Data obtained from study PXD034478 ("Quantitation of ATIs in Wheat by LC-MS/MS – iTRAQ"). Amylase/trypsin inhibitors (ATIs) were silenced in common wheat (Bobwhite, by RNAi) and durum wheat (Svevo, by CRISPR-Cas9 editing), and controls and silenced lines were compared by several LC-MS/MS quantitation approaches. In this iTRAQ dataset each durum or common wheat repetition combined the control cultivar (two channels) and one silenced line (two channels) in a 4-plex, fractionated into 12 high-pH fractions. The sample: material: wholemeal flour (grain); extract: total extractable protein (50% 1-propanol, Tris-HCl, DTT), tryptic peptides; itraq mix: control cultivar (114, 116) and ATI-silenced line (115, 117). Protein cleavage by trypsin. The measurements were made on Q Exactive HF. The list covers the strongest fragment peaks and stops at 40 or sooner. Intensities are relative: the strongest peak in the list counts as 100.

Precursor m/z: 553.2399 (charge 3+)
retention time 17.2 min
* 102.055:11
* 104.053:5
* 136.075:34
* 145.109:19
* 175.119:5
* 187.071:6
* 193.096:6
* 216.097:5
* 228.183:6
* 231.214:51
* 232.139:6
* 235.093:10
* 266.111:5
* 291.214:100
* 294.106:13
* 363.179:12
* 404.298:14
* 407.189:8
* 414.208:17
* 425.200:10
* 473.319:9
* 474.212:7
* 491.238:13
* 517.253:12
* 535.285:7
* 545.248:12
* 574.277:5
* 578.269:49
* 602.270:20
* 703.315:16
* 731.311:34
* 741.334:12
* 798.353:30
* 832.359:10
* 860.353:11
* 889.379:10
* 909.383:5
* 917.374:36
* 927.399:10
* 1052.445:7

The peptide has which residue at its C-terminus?
Arginine (R)

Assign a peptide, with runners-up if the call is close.
REQMGEEGYSQMGR (99%)

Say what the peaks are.
175.12 (y1) | 232.14 (y2) | 363.18 (y3) | 491.24 (y4) | 578.27 (y5) | 741.33 (y6) | 798.35 (y7) | 927.40 (y8) | 414.21 (b3) | 545.25 (b4) | 602.27 (b5) | 731.31 (b6) | 860.35 (b7) | 917.37 (b8) | 474.21 (y4-NH3) | 909.38 (y8-H2O) | 517.25 (a4) | 574.28 (a5) | 703.32 (a6) | 832.36 (a7) | 889.38 (a8) | 187.07 (internal GE) | 216.10 (internal SQ) | 102.06 (imm. E) | 104.05 (imm. M) | 136.08 (imm. Y)

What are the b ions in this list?
b3, b4, b5, b6, b7 and b8.

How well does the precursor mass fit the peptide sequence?
Against the calculated m/z of 553.2401, the error is -0.3 ppm.